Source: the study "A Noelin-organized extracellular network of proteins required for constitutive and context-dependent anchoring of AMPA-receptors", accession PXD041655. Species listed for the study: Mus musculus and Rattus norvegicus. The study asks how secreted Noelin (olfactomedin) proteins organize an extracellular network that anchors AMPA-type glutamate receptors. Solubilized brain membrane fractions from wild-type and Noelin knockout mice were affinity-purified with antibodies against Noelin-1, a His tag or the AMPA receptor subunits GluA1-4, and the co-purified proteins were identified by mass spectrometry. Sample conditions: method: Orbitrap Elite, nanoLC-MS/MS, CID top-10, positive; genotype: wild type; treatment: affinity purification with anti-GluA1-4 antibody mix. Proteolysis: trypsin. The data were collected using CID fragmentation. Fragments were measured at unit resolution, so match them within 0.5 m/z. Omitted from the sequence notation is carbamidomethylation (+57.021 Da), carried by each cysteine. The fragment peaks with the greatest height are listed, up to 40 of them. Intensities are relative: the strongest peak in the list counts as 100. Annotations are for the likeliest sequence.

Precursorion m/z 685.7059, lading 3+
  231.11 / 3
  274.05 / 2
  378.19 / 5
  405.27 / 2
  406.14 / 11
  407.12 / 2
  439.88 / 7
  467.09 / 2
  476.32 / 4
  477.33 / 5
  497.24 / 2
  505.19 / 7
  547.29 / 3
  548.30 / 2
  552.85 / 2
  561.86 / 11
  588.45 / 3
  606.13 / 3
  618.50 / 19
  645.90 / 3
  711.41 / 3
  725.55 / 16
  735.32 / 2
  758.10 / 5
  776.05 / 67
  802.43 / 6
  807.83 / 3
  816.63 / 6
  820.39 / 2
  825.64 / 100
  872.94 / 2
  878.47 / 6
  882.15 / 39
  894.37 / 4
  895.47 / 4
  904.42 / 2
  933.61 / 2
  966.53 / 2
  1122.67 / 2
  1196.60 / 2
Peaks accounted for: a3 (378.19) | b3 (406.14) | b3 13C (407.12) | y7++ (439.88) | y8++ (497.24) | b4 (505.19) | y9-H2O++ (552.85) | y9++ (561.86) | b5 (606.13) | y10++ or y5 (618.50) | y12++ (725.55) | y13++ (776.05) | b7-H2O (802.43) | b7 (820.39) | y14++ (825.64) | y7 (878.47) | y15++ (882.15) | b8 (933.61) | y9 (1122.67)
Call: [+27.9949]-TYIVTTILEDPYVMLKK
Posterior probability: 0.55
Also possible: T[+27.9949]YIVTTILEDPYVMLKK (0.35)